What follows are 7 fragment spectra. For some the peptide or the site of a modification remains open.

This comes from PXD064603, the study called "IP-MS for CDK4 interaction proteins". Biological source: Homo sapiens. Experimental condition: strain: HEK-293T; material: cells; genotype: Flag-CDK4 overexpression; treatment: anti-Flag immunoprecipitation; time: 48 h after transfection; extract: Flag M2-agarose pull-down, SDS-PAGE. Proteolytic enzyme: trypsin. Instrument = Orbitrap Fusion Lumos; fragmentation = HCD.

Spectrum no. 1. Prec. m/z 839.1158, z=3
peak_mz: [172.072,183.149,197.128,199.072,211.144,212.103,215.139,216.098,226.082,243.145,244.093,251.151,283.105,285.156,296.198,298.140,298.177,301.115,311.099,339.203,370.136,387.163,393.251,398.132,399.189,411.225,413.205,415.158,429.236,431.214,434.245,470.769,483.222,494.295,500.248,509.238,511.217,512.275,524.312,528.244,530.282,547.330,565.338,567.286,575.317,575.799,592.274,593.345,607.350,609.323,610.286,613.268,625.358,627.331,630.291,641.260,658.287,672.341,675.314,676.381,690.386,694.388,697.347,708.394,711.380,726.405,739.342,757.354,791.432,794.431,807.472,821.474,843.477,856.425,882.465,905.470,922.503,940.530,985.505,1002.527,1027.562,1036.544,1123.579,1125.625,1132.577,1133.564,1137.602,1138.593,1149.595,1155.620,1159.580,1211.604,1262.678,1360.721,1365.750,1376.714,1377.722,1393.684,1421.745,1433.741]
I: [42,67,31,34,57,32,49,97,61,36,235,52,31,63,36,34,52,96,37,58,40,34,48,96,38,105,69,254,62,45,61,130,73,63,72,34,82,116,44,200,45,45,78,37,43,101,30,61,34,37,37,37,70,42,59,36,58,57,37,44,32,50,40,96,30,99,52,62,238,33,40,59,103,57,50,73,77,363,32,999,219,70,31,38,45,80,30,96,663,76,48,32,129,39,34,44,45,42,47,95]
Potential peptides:
1) HLQTITLDNNPLQSPPAQIC(+71.04)IK: 55%
Peak assignments: 940.530 -> y8, 1027.562 -> y9, 470.769 -> y8++, 843.477 -> y7, 575.799 -> b10++, 1138.593 -> y10-NH3, 1133.564 -> b10-NH3, 922.503 -> b8, 1155.620 -> y10, 905.470 -> b8-NH3, 1036.544 -> b9, 593.345 -> b5, 434.245 -> y3, 339.203 -> internal-PLQ, 251.151 -> b2, 694.388 -> b6, 547.330 -> y4, 1132.577 -> b10-H2O, 676.381 -> b6-H2O, 807.472 -> b7, 1360.721 -> b12, 567.286 -> b10-NH3++, 1365.750 -> y12, 1137.602 -> y10-H2O

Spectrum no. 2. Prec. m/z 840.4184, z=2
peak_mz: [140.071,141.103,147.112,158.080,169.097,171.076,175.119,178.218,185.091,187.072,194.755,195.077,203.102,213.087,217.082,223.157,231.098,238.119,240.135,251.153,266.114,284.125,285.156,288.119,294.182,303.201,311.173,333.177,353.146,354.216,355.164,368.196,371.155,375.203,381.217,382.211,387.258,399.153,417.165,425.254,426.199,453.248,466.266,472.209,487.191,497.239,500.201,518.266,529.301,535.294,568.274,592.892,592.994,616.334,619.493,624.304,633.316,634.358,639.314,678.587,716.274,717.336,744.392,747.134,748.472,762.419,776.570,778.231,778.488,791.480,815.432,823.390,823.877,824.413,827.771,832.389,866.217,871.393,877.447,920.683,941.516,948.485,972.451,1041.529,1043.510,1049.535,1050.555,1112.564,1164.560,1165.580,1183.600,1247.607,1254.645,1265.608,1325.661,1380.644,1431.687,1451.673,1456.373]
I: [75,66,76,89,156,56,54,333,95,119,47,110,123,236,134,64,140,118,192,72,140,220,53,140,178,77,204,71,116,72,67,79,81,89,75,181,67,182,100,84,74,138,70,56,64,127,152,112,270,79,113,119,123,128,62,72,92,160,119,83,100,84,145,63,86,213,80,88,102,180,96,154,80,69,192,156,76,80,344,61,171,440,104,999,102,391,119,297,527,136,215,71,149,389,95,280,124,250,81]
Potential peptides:
1) GEPAAAAAPEAGASPVE(+57.02)K: 90%
Peak assignments: 1041.529 -> y10, 1112.564 -> y11, 529.301 -> y4, 284.125 -> b3, 1183.600 -> y12, 311.173 -> internal-PAAA, 240.135 -> internal-PAA, 382.211 -> internal-PAAAA, 1254.645 -> y13, 744.392 -> y7, 266.114 -> b3-H2O, 453.248 -> internal-PAAAAA, 1165.580 -> y12-H2O, 616.334 -> y5, 497.239 -> b6, 187.072 -> b2, 639.314 -> b8, 568.274 -> b7, 815.432 -> y8, 1325.661 -> y14, 147.112 -> y1, 426.199 -> b5, 333.177 -> y2, 355.164 -> b4, 285.156 -> internal-AAAA

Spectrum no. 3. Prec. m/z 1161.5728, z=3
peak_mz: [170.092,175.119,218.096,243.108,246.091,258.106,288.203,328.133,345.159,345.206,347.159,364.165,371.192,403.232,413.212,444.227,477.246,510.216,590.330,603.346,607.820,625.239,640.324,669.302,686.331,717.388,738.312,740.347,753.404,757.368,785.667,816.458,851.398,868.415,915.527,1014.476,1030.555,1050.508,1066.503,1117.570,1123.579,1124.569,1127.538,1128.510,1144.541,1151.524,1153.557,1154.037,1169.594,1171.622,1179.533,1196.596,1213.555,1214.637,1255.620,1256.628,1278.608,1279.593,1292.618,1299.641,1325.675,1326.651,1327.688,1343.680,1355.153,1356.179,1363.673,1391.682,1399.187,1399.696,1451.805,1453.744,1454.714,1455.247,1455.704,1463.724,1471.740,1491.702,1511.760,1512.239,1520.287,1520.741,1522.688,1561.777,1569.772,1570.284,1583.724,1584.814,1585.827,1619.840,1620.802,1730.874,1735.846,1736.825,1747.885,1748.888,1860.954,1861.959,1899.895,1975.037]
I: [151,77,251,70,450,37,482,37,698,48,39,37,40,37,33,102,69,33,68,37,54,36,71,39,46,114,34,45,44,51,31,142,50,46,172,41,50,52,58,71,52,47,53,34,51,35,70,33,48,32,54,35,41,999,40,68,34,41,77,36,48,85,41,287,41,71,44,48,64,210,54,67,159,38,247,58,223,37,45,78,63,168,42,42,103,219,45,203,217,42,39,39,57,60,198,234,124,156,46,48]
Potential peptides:
1) NMVVNQAQSC(+57.02)PE(+14.02)HIIYIQEPSDVVNSLDLR: 80%
Peak assignments: 1214.637 -> y11, 345.159 -> b3, 288.203 -> y2, 246.091 -> b2, 1343.680 -> y12, 218.096 -> a2, 1748.888 -> y15 M+1, 1471.740 -> y13, 1570.284 -> y27++ M+1, 1585.827 -> y14 M+1, 1584.814 -> y14, 1747.885 -> y15, 915.527 -> y8, 1454.714 -> y13-NH3, 1861.959 -> y16 M+1, 816.458 -> y7, 1860.954 -> y16, 717.388 -> y6, 1569.772 -> y27++, 444.227 -> b4, 1326.651 -> y12-NH3, 175.119 -> y1, 1117.570 -> y10, 243.108 -> internal-NQ, 1453.744 -> y13-H2O, 1399.187 -> y24++, 1735.846 -> b15, 607.820 -> y11++, 757.368 -> b7, 1030.555 -> y9, 1325.675 -> y12-H2O, 868.415 -> b15++, 686.331 -> b6, 740.347 -> b7-NH3, 1363.673 -> y23++, 1355.153 -> y23-NH3++, 371.192 -> internal-IQE, 669.302 -> b6-NH3, 1730.874 -> y15-NH3, 258.106 -> internal-QE, 403.232 -> y3, 603.346 -> y5, 328.133 -> b3-NH3, 1299.641 -> y22++, 413.212 -> internal-VNQA

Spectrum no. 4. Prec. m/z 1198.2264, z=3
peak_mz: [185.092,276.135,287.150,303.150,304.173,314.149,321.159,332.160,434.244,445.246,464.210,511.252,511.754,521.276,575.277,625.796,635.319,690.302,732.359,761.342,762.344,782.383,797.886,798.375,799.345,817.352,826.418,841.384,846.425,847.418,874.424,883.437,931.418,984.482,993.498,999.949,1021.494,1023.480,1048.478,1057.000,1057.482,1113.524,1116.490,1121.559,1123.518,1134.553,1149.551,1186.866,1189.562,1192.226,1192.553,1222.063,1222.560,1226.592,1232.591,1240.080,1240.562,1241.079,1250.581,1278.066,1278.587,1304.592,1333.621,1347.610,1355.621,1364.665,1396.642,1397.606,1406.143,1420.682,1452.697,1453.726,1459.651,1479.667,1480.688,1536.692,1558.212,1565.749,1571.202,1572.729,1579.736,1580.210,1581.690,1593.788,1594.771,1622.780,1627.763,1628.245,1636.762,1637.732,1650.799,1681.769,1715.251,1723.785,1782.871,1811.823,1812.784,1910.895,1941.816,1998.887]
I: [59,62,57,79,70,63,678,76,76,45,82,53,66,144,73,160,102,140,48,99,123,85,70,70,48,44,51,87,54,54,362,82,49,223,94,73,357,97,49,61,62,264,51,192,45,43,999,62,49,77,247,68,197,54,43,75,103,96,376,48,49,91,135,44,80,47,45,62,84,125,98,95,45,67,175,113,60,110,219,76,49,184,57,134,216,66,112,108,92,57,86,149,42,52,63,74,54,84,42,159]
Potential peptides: no reliable match

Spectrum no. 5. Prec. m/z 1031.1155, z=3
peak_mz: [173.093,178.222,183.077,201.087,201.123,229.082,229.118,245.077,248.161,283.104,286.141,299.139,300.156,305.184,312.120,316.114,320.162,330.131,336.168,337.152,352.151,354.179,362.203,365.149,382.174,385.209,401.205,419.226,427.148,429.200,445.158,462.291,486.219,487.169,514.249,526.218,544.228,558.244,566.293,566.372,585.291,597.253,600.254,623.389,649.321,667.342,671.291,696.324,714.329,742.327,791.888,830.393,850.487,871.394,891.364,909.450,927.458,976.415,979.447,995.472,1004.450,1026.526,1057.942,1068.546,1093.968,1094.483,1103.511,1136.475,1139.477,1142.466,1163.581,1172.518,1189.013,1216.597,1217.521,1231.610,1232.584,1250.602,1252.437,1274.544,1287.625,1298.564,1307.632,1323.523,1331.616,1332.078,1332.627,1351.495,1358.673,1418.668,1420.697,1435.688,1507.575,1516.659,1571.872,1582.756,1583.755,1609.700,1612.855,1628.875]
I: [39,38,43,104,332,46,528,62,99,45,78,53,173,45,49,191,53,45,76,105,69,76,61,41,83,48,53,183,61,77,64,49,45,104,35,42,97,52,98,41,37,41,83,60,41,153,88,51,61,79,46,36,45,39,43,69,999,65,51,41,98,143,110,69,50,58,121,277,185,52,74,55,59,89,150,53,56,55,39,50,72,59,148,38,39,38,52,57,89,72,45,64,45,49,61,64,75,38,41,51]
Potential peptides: unknown

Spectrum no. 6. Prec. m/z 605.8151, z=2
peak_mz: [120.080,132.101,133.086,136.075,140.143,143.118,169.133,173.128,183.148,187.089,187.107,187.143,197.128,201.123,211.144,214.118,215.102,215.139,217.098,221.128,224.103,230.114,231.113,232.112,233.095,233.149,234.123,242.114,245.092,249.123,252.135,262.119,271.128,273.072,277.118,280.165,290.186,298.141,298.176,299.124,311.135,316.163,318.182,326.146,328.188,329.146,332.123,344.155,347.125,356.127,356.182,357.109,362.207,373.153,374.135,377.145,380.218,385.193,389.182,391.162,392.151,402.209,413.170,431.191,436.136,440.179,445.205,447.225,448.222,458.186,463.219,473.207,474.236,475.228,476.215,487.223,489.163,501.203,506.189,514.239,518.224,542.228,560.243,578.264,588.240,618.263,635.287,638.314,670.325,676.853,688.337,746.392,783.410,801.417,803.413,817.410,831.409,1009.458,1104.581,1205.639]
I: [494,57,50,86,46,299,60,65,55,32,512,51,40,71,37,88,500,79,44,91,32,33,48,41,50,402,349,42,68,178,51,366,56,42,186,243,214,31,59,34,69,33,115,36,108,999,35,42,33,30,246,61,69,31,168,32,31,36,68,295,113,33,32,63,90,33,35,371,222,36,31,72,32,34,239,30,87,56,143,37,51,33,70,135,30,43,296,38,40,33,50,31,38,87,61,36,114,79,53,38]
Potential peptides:
1) (+57.02)-IFEMGPVFTL: 70%
Peak assignments: 120.080 -> F immonium, 233.149 -> y2, 447.225 -> b3, 143.118 -> a1, 635.287 -> b5, 290.186 -> a2, 578.264 -> b4, 318.182 -> b2, 831.409 -> b7, 215.139 -> y2-H2O, 362.207 -> y3-H2O, 803.413 -> a7, 132.101 -> y1, 385.193 -> internal-MGPV, 746.392 -> y7-H2O, 380.218 -> y3

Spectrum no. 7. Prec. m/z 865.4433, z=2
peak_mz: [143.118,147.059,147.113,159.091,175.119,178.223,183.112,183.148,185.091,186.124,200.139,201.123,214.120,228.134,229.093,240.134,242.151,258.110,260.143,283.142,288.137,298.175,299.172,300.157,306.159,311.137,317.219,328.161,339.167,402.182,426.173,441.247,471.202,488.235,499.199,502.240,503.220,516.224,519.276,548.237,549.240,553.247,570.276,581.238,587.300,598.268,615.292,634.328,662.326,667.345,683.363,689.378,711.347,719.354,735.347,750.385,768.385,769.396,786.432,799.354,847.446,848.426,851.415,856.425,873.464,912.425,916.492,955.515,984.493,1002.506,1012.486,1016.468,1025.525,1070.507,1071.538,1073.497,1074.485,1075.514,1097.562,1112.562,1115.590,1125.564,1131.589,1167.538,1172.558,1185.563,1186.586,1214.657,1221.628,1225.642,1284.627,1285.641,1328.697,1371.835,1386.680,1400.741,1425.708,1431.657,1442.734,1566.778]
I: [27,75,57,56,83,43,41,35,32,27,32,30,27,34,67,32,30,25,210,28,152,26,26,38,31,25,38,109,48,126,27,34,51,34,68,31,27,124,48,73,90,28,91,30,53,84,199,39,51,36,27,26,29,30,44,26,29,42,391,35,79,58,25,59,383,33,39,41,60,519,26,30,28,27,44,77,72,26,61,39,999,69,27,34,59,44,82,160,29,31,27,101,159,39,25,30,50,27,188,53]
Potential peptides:
1) C(+71.04)LNNVIESPGLNVMR: 70%
Peak assignments: 1115.590 -> y10, 1002.506 -> y9, 786.432 -> y7, 873.464 -> y8, 260.143 -> a2, 615.292 -> b5, 1442.734 -> y13, 1214.657 -> y11, 1328.697 -> y12, 288.137 -> b2, 402.182 -> b3, 516.224 -> b4, 328.161 -> internal-NNV, 598.268 -> b5-NH3, 175.119 -> y1, 147.059 -> a1, 499.199 -> b4-NH3, 229.093 -> internal-NN, 984.493 -> y9-H2O, 587.300 -> a5, 1425.708 -> y13-NH3, 519.276 -> y4, 769.396 -> y7-NH3, 441.247 -> internal-LNNV, 228.134 -> internal-LN, 185.091 -> internal-SP, 200.139 -> internal-LN-CO, 306.159 -> y2, 502.240 -> y4-NH3, 711.347 -> b6-NH3, 214.120 -> internal-NV, 186.124 -> internal-NV-CO, 689.378 -> y6